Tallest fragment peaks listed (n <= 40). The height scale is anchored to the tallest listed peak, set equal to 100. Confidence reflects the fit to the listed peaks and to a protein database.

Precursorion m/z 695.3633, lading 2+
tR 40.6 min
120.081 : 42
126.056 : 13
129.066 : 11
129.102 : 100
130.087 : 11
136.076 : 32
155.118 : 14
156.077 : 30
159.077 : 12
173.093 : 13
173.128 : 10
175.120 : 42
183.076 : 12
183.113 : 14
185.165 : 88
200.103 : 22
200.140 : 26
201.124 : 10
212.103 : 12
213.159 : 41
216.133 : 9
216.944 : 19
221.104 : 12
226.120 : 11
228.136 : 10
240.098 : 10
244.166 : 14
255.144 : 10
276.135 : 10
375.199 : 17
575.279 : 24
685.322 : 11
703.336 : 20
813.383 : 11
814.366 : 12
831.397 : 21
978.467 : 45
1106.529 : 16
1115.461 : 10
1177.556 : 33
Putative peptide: VIAQFQQAEAER
Match confidence: fairly high, 90%
Modified residues: none | Chemical formula: C60H96N18O20 | Calculated monoisotopic mass: 1388.7048 Da | Mass error: +5.2 ppm | Bond coverage: 8 of 11 | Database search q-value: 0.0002 | Measured neutral mass: 1388.712 Da
Marked peaks:
120.081 : 42 (imm(F))
126.056 : 13 (?)
129.066 : 11 (?)
129.102 : 100 (?)
130.087 : 11 (?)
136.076 : 32 (?)
155.118 : 14 (?)
156.077 : 30 (?)
159.077 : 12 (?)
173.093 : 13 (?)
173.128 : 10 (?)
175.120 : 42 (y1)
183.076 : 12 (?)
183.113 : 14 (?)
185.165 : 88 (a2)
200.103 : 22 (int. AQ)
200.140 : 26 (?)
201.124 : 10 (?)
212.103 : 12 (?)
213.159 : 41 (b2)
216.133 : 9 (?)
216.944 : 19 (?)
221.104 : 12 (?)
226.120 : 11 (?)
228.136 : 10 (?)
240.098 : 10 (?)
244.166 : 14 (?)
255.144 : 10 (?)
276.135 : 10 (int. QF)
375.199 : 17 (y3)
575.279 : 24 (y5)
685.322 : 11 (y6-H2O)
703.336 : 20 (y6)
813.383 : 11 (y7-H2O)
814.366 : 12 (y7-NH3)
831.397 : 21 (y7)
978.467 : 45 (y8)
1106.529 : 16 (y9)
1115.461 : 10 (?)
1177.556 : 33 (y10)

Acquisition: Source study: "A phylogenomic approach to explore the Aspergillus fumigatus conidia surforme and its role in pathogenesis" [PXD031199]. Proteolytic enzyme: trypsin. Recorded on Q Exactive HF.